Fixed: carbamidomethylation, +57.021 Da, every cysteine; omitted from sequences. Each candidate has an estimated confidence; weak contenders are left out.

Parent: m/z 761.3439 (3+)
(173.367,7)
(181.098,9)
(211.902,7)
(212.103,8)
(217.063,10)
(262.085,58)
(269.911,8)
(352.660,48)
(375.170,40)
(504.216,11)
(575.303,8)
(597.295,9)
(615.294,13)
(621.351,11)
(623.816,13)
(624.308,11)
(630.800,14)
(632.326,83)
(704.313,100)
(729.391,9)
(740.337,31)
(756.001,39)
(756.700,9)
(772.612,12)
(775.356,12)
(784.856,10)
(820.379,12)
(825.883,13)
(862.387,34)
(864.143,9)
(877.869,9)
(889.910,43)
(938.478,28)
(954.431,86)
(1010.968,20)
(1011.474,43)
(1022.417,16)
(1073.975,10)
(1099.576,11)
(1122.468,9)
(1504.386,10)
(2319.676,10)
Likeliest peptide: M[Oxidation]NLEQERPFVCSAPGCSQR
Certainty: 0.90
Monoisotopic mass: 2281.0038 Da
Error: +2.7 ppm
Matched intensity: 56%
Cleavages seen: 8 of 18
Source protein: Cyclic AMP-responsive element-binding protein 5 (CREB5, Q02930)
Species: Homo sapiens
Measured neutral mass: 2281.010 Da
Explained peaks: {"704.313": "y6", "352.660": "y6^2+", "775.356": "y7", "862.387": "y8", "1022.417": "y9", "825.883": "y14^2+", "889.910": "y15^2+", "954.431": "y16^2+", "1010.968": "y17^2+", "262.085": "b2", "375.170": "b3", "504.216": "b4", "630.800": "b10^2+", "1011.474": "y17^2+ 13C"}

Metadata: organism=Homo sapiens. Experimental condition: strain: U2OS; extract: His10-SUMO-2 conjugate purification (denaturing). Peptides were produced with trypsin as the protease. MS/MS fragmentation: HCD.